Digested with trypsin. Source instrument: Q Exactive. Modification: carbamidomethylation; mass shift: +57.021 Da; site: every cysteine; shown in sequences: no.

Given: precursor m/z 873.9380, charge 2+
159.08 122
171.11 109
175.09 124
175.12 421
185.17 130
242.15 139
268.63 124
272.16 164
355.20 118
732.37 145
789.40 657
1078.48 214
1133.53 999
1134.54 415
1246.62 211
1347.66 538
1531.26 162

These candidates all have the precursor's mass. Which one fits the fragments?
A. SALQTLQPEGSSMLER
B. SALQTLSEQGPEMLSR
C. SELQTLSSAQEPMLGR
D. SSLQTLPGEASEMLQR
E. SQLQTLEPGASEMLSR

Answer: B
Matched ions (b and y): 6 for A, 8 for B, 1 for C, 1 for D and 1 for E.

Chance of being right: 99%
Peak identities:
y10 1133.53
y7 789.40
y12 1347.66
y1 175.12
y11 1246.62
b3 272.16
y6 732.37
int. LQ 242.15
b2 159.08